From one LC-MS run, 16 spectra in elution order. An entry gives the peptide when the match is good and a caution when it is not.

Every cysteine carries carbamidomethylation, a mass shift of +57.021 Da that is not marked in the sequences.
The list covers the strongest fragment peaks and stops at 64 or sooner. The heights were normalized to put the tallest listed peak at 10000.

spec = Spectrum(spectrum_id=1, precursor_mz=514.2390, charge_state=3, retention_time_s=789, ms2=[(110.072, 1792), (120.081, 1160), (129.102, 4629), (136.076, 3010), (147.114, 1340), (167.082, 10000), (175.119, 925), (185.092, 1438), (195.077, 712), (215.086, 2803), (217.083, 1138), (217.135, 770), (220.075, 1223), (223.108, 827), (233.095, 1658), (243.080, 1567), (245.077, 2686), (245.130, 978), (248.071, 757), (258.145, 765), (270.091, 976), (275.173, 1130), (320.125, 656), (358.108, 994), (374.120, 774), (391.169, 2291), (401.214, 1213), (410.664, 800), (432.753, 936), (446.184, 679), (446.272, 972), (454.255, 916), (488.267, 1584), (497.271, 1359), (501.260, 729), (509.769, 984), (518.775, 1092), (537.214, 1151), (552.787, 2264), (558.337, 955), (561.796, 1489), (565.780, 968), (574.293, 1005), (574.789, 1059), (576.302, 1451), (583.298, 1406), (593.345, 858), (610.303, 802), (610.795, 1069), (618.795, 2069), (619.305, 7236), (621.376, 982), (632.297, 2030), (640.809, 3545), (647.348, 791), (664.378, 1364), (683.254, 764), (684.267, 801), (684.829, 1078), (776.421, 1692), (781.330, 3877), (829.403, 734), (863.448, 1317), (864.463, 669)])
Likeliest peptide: EMDEEDKAFK[Carbamyl]QK [90%]
Modifications: carbamylation on K10; Source protein: Translation machinery-associated protein 7 (TMA7, Q9Y2S6); Position in protein: 21-32
Interpreted peaks:
- y1, 147.114
- y2, 275.173
- y3, 446.272
- y4, 593.345
- y5, 664.378
- y7(2+), 454.255
- y8(2+), 518.775
- y9(2+), 583.298
- y10(2+), 640.809
- y1-H2O, 129.102
- y2-NH3, 258.145
- y5-NH3, 647.348
- y8-H2O(2+), 509.769
- y9-H2O(2+), 574.293
- y9-NH3(2+), 574.789
- y10-NH3(2+), 632.297
- b2-H2O, 243.080
- b3-H2O, 358.108
- a2, 233.095
- int(DEE), 374.120
- immonium F, 120.081

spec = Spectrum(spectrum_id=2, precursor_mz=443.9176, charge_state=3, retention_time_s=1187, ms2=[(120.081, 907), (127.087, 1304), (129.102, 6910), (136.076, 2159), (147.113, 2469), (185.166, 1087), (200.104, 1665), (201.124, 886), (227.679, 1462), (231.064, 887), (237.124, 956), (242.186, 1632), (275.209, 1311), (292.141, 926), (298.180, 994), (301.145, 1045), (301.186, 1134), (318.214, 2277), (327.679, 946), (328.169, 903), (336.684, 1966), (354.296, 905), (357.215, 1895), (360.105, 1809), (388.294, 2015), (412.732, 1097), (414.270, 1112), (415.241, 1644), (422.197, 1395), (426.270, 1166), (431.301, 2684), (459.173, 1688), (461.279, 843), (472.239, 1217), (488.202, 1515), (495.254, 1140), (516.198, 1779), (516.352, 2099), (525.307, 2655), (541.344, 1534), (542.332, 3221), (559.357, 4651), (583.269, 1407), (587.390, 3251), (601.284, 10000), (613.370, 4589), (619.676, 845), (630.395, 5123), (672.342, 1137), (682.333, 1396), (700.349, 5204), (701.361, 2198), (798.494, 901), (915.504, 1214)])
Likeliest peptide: LKDDEVAQLK[Carbamyl]K [90%]
Modifications: carbamylation on K10; Source protein: L-lactate dehydrogenase B chain (LDHB, P07195); Position in protein: 309-319
Interpreted peaks:
- y1, 147.113
- y2, 318.214
- y3, 431.301
- y4, 559.357
- y5, 630.395
- b2, 242.186
- b3, 357.215
- b4, 472.239
- b5, 601.284
- b5(2+), 301.145
- b6, 700.349
- y1-H2O, 129.102
- y2-NH3, 301.186
- y3-NH3, 414.270
- y4-H2O, 541.344
- y4-NH3, 542.332
- y5-NH3, 613.370
- b5-H2O, 583.269
- b5-H2O(2+), 292.141
- b6-H2O, 682.333
- int(AQ), 200.104
- int(DDE), 360.105
- int(DDEV), 459.173
- int(KDDE), 488.202

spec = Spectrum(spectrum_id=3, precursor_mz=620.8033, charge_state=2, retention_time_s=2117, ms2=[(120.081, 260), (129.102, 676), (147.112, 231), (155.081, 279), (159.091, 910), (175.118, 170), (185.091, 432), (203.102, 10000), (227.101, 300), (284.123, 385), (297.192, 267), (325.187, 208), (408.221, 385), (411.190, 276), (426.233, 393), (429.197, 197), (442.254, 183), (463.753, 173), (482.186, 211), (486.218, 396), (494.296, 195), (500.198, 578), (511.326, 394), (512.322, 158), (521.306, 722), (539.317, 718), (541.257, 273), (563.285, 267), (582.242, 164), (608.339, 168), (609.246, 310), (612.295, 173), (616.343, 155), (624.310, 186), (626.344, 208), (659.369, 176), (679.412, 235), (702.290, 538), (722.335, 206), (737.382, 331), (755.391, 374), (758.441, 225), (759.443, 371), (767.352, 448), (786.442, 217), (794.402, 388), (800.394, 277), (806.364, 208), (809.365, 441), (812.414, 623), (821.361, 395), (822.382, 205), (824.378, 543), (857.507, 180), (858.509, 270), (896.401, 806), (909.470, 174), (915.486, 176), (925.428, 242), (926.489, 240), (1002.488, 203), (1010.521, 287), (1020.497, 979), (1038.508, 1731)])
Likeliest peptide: LTGPGLSEGPEPS [99%]
Modifications: none; Source protein: Marginal zone B- and B1-cell-specific protein (MZB1, Q8WU39); Position in protein: 113-125
Interpreted peaks:
- y2, 203.102
- y4, 429.197
- y5, 486.218
- y7, 702.290
- b5, 426.233
- b6, 539.317
- b7, 626.344
- b8, 755.391
- b9, 812.414
- b10, 909.470
- b11, 1038.508
- y2-H2O, 185.091
- y4-H2O, 411.190
- b5-H2O, 408.221
- b6-H2O, 521.306
- b7-H2O, 608.339
- b8-H2O, 737.382
- b9-H2O, 794.402
- b11-H2O, 1020.497
- a6, 511.326
- prec-NH3(2+), 612.295
- int(GP), 155.081
- int(PE), 227.101
- int(EGP), 284.123
- int(GPGL), 325.187
- int(PGLSEG), 541.257

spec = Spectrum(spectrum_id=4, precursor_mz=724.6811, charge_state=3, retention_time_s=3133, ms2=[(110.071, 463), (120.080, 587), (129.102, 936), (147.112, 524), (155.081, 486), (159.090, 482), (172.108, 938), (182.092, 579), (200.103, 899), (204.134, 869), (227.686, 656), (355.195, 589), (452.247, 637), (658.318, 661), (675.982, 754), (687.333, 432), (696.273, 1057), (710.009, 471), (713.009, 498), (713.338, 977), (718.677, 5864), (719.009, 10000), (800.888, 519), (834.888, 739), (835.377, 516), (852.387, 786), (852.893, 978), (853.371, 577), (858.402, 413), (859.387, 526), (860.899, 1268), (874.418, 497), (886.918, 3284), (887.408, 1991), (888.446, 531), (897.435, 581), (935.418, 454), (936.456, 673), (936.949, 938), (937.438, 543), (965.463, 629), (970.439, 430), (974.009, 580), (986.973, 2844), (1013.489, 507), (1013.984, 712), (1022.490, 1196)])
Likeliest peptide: QATVGDINTERPGMLDFTGK with a sodium ion in place of a proton (+21.982 Da); the site is not settled [90%]
Source protein: Acyl-CoA-binding protein (DBI, P07108); Position in protein: 34-53
Interpreted peaks:
- y1, 147.112
- y2, 204.134
- y4, 452.247
- y9, 965.463
- y12(2+), 687.333
- y14(2+), 800.888
- y15(2+), 858.402
- y16(2+), 886.918
- y17(2+), 936.456
- y18(2+), 986.973
- y18(3+), 658.318
- y19(2+), 1022.490
- b2, 200.103
- b16(2+), 860.899
- y1-H2O, 129.102
- y19-NH3(2+), 1013.984
- b2-H2O, 182.092
- b16-NH3(2+), 852.387
- a2, 172.108
- prec-H2O(3+), 718.677
- prec-NH3(3+), 719.009
- int(PG), 155.081
- immonium F, 120.080
- b16-NH3(2+) isotope, 852.893

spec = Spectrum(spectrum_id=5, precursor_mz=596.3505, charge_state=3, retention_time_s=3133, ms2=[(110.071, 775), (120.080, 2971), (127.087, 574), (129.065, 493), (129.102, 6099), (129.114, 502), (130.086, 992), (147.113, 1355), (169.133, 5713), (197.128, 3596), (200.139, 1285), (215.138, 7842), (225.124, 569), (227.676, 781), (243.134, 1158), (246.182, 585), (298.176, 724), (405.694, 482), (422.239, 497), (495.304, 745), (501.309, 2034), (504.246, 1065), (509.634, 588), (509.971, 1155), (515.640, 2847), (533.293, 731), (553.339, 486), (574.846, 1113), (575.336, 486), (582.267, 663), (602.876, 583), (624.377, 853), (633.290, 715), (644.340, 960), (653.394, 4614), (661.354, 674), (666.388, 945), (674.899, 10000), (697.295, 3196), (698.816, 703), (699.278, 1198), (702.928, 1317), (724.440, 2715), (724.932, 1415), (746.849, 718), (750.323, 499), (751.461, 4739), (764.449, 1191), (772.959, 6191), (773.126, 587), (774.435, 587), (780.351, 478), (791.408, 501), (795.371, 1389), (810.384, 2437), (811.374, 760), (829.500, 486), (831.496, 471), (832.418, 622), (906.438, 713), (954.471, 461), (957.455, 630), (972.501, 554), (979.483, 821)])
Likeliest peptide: EIPVTVYRPTLTK[Carbamyl]VK [60%]
Interpreted peaks:
- y1, 147.113
- y2, 246.182
- y7, 829.500
- y9(2+), 574.846
- y10(2+), 624.377
- y11(2+), 674.899
- y12(2+), 724.440
- y13(2+), 772.959
- y13(3+), 515.640
- y14(3+), 553.339
- b2, 243.134
- y1-H2O, 129.102
- y1-NH3, 130.086
- y4-NH3, 501.309
- y11-NH3(2+), 666.388
- y13-NH3(2+), 764.449
- b2-H2O, 225.124
- a2, 215.138
- int(PVT), 298.176
- immonium R, 129.114

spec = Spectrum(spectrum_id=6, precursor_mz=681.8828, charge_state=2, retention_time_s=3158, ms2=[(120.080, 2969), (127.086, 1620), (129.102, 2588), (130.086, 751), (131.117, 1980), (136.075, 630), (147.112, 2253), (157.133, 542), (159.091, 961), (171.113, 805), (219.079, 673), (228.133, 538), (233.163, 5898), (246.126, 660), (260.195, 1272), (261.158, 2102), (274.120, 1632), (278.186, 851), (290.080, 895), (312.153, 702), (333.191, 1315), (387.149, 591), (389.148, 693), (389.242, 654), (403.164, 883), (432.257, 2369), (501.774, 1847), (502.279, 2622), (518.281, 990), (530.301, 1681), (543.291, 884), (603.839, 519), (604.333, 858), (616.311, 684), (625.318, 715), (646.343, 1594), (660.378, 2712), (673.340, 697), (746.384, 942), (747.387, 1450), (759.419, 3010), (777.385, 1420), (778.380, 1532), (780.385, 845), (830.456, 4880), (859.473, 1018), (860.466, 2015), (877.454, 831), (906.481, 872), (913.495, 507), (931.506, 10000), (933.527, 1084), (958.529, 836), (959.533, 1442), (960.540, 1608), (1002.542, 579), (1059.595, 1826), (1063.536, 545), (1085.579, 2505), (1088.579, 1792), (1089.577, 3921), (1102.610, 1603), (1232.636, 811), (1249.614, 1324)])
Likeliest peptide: LFK[Carbamyl]TALQEEIK [90%]
Modifications: carbamylation on K3
Interpreted peaks:
- y1, 147.112
- y2, 260.195
- y3, 389.242
- y4, 518.281
- y5, 646.343
- y6, 759.419
- y7, 830.456
- y8, 931.506
- y9, 1102.610
- b2, 261.158
- b3, 432.257
- y1-H2O, 129.102
- y1-NH3, 130.086
- y8-H2O, 913.495
- y10-NH3, 1232.636
- b9-H2O, 1085.579
- b9-H2O(2+), 543.291
- a2, 233.163
- int(QEE), 387.149
- immonium F, 120.080

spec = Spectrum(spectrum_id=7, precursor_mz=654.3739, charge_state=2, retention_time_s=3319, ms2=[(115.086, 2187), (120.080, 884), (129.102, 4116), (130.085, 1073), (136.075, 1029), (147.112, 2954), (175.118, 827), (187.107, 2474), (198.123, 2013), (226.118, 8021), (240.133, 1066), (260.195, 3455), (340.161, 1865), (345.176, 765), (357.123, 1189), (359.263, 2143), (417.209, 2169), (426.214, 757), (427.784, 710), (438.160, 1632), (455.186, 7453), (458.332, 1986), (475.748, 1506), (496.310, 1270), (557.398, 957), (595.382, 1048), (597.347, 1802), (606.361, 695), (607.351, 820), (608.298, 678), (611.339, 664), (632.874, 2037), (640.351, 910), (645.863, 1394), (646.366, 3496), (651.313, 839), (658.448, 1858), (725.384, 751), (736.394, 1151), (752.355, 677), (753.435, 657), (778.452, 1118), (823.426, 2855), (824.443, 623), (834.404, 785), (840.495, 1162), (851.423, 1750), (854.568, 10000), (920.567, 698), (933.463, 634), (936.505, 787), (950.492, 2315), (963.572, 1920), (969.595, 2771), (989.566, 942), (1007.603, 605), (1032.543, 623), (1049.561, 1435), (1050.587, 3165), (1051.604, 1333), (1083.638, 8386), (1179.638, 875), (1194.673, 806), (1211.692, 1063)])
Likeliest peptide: KESPLLFK[Carbamyl]FR [40%]
Interpreted peaks:
- y1, 175.118
- y4, 640.351
- y5, 753.435
- y7, 963.572
- y9, 1179.638
- b3, 345.176
- b2-H2O, 240.133
- prec-NH3(2+), 645.863
- immonium F, 120.080

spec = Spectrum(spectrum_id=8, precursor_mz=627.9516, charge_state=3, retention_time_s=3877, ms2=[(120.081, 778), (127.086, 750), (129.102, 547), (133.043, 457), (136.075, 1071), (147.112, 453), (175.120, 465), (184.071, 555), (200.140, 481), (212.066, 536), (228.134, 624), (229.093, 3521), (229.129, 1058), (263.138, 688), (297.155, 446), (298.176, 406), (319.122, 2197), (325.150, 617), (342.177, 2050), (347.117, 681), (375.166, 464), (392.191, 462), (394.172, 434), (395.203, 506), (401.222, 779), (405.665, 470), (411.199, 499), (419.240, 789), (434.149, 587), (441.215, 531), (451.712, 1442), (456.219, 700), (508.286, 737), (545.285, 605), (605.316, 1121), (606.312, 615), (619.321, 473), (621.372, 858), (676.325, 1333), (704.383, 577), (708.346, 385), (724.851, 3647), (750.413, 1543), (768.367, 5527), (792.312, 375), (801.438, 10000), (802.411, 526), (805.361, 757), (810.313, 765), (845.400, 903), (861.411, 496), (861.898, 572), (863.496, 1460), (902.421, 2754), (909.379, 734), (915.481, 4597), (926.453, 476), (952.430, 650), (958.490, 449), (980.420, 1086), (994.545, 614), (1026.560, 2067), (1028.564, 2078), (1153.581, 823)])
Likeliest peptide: none found

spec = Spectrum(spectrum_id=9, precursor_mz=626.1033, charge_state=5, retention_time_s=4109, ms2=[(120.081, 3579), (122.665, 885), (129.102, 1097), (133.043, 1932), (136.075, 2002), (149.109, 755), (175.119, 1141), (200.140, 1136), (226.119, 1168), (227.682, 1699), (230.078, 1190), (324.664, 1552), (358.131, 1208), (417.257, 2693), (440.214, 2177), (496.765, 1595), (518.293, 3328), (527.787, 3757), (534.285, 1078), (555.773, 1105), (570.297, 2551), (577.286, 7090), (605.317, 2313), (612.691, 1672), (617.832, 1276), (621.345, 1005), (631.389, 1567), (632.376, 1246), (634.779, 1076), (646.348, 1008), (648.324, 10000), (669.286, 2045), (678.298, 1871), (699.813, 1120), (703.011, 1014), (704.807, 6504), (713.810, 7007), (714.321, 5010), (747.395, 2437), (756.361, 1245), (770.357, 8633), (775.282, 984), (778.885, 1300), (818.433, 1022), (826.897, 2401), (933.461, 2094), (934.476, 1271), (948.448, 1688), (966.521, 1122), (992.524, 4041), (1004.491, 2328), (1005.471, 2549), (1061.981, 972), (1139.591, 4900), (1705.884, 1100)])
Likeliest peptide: TPGAVNACHLSCSALLQDNIADAVACAK[Carbamyl]R [90%]
Modifications: carbamylation on K28; Source protein: Lysozyme C (LYZ, P61626); Position in protein: 88-116
Interpreted peaks:
- y1, 175.119
- y3, 417.257
- y4, 577.286
- y5, 648.324
- y5(2+), 324.664
- y6, 747.395
- y7, 818.433
- y8, 933.461
- y9, 1004.491
- b12(2+), 634.779
- b13(2+), 678.298
- b14(2+), 713.810
- b15(2+), 770.357
- b16(2+), 826.897
- b18(2+), 948.448
- b19(2+), 1005.471
- b13-H2O(2+), 669.286
- b14-H2O(2+), 704.807
- int(PGA), 226.119
- int(DN), 230.078
- immonium C(cam), 133.043

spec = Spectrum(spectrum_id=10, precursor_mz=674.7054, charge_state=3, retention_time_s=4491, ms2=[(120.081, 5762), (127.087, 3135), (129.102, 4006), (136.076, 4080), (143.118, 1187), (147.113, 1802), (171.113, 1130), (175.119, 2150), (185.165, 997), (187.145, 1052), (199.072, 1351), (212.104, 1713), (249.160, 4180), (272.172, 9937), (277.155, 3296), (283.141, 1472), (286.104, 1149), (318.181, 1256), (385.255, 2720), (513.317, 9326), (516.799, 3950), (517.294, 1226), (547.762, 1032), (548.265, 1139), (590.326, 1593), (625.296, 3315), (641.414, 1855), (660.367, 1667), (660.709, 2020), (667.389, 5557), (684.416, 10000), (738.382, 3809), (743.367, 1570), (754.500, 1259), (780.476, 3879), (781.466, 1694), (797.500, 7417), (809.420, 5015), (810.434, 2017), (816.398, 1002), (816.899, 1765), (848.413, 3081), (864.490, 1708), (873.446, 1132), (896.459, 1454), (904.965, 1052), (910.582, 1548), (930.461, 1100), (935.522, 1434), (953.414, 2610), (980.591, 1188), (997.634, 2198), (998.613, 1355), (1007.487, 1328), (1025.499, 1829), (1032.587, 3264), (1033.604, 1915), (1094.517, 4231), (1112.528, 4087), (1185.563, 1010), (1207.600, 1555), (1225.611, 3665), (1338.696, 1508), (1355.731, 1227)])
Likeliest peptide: KYDAFLASESLIK[Carbamyl]QIPR [90%]
Modifications: carbamylation on K13; Source protein: Large ribosomal subunit protein uL1 (RPL10A, P62906); Position in protein: 106-122
Interpreted peaks:
- y1, 175.119
- y2, 272.172
- y3, 385.255
- y4, 513.317
- y5, 684.416
- y6, 797.500
- y7, 910.582
- b5, 625.296
- b6, 738.382
- b7, 809.420
- b8, 896.459
- b9, 1025.499
- b10, 1112.528
- b11, 1225.611
- b12, 1338.696
- y5-NH3, 667.389
- y6-NH3, 780.476
- y8-NH3, 980.591
- b9-H2O, 1007.487
- b10-H2O, 1094.517
- b10-H2O(2+), 547.762
- b11-H2O, 1207.600
- immonium F, 120.081
- immonium Y, 136.076
- b10-H2O(2+) isotope, 548.265

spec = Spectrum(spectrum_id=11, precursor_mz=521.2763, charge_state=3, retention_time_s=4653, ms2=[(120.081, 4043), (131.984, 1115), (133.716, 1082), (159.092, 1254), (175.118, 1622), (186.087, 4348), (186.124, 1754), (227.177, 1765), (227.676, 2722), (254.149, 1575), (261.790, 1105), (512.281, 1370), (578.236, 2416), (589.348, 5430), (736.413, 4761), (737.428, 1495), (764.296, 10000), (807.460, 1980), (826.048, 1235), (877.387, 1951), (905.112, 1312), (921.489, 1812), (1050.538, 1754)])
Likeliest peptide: ANINVENAFFT[Dehydrated]LAR [85%]
Modifications: dehydration on T11; Source protein: Ras-related protein Rab-8A (RAB8A, P61006); Position in protein: 154-167
Interpreted peaks:
- y1, 175.118
- y5, 589.348
- y6, 736.413
- y7, 807.460
- y8, 921.489
- y9, 1050.538
- b2, 186.087
- b5, 512.281
- immonium F, 120.081

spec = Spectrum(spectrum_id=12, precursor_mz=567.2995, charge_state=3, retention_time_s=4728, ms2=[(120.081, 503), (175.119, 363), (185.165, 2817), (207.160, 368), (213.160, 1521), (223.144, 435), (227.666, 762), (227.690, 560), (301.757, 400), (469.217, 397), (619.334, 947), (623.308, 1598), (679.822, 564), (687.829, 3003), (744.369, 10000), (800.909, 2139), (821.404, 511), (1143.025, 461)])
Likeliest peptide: VLLESEQFLTELTR + a sodium ion in place of a proton (+21.982 Da) (site open) [90%]
Source protein: Signal recognition particle 14 kDa protein (SRP14, P37108); Position in protein: 2-15
Interpreted peaks:
- y1, 175.119
- y5, 619.334
- y10(2+), 623.308
- y11(2+), 687.829
- y12(2+), 744.369
- y13(2+), 800.909
- b2, 213.160
- b7, 821.404
- a2, 185.165
- immonium F, 120.081

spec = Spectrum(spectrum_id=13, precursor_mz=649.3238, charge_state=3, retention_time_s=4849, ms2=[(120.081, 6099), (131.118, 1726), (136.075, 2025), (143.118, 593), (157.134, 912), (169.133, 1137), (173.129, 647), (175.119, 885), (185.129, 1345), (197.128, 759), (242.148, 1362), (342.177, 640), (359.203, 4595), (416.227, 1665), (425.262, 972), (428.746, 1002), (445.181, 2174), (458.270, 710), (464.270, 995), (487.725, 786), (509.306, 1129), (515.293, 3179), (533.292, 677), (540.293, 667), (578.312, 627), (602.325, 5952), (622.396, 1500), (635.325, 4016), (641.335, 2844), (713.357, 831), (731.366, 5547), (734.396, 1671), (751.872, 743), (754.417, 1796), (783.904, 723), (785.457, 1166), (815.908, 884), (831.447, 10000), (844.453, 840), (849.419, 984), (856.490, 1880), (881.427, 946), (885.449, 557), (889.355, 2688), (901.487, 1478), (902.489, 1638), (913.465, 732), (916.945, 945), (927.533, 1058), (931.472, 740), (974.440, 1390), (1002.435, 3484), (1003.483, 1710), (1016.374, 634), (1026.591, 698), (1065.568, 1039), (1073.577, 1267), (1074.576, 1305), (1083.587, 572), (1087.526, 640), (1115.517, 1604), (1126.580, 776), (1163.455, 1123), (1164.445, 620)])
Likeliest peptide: LAMQEFM[Oxidation]ILPVGAANFR, carrying a sodium ion in place of a proton (+21.982 Da) at an undetermined site [75%]; alternatively LAM[Oxidation]QEFMILPVGAANFR plus a sodium ion in place of a proton (+21.982 Da), site not determined [10%]
The doubt is over which residue is modified.
Source protein: Alpha-enolase (ENO1, P06733); Position in protein: 163-179
Interpreted peaks under the best match:
- y1, 175.119
- y6, 635.325
- y7, 734.396
- y8, 831.447
- y8(2+), 416.227
- y13(2+), 751.872
- y14(2+), 815.908
- y15(2+), 881.427
- y16(2+), 916.945
- b2, 185.129
- b7, 889.355
- b8, 1002.435
- b9, 1115.517
- y14-CH4SO(2+), 783.904
- a2, 157.134
- a8, 974.440
- a9, 1087.526
- immonium F, 120.081

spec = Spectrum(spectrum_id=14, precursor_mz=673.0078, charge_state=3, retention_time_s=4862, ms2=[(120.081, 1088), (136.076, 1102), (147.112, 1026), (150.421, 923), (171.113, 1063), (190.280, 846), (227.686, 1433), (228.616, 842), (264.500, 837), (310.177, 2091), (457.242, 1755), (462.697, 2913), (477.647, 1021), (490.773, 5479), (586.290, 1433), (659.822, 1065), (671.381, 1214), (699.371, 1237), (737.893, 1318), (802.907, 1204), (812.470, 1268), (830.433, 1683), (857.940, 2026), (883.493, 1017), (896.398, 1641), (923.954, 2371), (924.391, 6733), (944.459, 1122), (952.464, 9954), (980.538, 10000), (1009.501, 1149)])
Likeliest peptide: IGDQEFD[Dehydrated]HLPALLEFYK [75%]; alternatively IGD[Dehydrated]QEFDHLPALLEFYK [5%]
The doubt is over which residue is modified.
Source protein: Crk-like protein (CRKL, P46109); Position in protein: 73-89
Interpreted peaks under the best match:
- y1, 147.112
- y2, 310.177
- y3, 457.242
- y4, 586.290
- y5, 699.371
- y6, 812.470
- y7, 883.493
- y8, 980.538
- y8(2+), 490.773
- y12(2+), 737.893
- y15(2+), 923.954
- y16(2+), 952.464
- b2, 171.113
- b8, 924.391
- b8(2+), 462.697
- b12(2+), 659.822
- y14-NH3(2+), 857.940
- int(PALLEF), 671.381
- immonium F, 120.081
- immonium Y, 136.076

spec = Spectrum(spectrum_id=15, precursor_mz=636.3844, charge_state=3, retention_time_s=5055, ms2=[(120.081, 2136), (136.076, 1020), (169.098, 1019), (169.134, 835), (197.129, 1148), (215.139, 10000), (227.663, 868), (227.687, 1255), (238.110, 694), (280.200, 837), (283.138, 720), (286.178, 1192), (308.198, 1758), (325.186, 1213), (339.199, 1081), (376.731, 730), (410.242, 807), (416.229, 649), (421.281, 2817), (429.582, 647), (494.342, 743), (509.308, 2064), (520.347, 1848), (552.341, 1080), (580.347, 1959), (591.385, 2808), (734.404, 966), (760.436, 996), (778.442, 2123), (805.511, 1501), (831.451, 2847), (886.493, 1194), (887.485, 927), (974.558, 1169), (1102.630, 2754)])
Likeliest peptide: APAVAVAPTPVQPPIIVAPV [99%]
Modifications: none; Source protein: Ribosome-binding protein 1 (RRBP1, Q9P2E9); Position in protein: 102-121
Interpreted peaks:
- y2, 215.139
- y3, 286.178
- y8, 805.511
- b2, 169.098
- b4, 339.199
- b5, 410.242
- b6, 509.308
- b7, 580.347
- b9, 778.442
- b11, 974.558
- b12, 1102.630
- y2-H2O, 197.129
- b9-H2O, 760.436
- int(PPI), 308.198
- int(PVQ), 325.186
- int(PPII), 421.281
- int(PPIIV), 520.347
- int(PPIIVA), 591.385

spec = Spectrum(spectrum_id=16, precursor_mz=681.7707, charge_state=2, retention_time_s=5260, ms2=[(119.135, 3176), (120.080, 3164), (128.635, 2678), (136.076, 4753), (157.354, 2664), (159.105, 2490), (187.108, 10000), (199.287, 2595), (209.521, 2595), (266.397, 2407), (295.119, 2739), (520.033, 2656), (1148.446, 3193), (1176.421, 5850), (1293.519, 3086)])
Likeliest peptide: CPQNTQCSAEAP [50%]
Interpreted peaks:
- y2, 187.108
- b10, 1176.421
- a10, 1148.446

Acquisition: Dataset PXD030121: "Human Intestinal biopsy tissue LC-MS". Taxonomy: Homo sapiens. The proteins were cleaved with trypsin. Instrument: Orbitrap Exploris 480 (fragmentation by HCD).